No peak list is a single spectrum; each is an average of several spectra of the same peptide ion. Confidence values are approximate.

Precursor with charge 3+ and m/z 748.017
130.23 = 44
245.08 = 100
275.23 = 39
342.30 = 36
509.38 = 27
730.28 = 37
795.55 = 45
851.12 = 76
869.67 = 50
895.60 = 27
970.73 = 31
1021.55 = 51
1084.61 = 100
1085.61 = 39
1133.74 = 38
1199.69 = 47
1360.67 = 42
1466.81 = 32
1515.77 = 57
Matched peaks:
275.23: y2
795.55: y6
1084.61: y9
1199.69: y10
730.28: y12++
1515.77: y13
851.12: y15++
1085.61: y9 13C
Best hit: ALDEINAGVC(cam)DGMTYDEIKK
Estimated confidence: 0.90
Chemical formula: C94H152N24O35S2; Calculated monoisotopic mass: 2241.0293 Da; Share of listed intensity explained: 48%; Cleavages seen: 7 of 19

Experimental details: The sample is from Zea mays. Fragmentation by HCD. Low-resolution MS/MS; allow 0.5 m/z on fragment masses.